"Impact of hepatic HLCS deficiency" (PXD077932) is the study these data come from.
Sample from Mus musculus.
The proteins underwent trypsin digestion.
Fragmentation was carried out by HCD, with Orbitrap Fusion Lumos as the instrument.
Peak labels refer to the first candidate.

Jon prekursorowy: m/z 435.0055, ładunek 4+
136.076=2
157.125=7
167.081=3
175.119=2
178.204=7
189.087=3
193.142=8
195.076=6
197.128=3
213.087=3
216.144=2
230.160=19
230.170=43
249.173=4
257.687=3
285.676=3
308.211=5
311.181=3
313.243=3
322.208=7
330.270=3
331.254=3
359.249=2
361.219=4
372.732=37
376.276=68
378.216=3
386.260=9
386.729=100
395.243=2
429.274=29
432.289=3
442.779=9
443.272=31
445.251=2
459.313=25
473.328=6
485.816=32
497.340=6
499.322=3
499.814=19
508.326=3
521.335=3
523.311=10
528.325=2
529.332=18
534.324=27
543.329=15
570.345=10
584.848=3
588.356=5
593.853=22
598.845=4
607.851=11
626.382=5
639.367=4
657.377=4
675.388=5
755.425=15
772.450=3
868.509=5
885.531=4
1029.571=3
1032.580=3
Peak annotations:
y_1	376.276
y_2	523.311
b_2++	257.687
b_3++	322.208
b_4	772.450
b_4++	386.729
b_5	885.531
b_5++	443.272
b_6++	499.814
b_7++	543.329
b_8++	607.851
y_1-NH3	359.249
y_2-CH4SO	459.313
y_3-CH4SO	588.356
y_4-CH4SO	675.388
b_2-NH3	497.340
b_2-NH3++	249.173
b_3-NH3	626.382
b_4-NH3	755.425
b_4-NH3++	378.216
b_5-NH3	868.509
b_7-H2O++	534.324
b_8-H2O++	598.845
a_1	330.270
whole tag	230.170
Call: (tmt)-KREEILSEM(ox)K(tmt) (95%)
Modifications: a TMT 6/10/11-plex tag on the N-terminus, oxidation on M9 and a TMT 6/10/11-plex tag on K10; Calculated mass: 1735.9908 Da; Backbone bonds with an ion: 8 of 9; Organism: Mus musculus; Neutral mass: 1735.993 Da; Order not fixed by the main ion series: K1-R2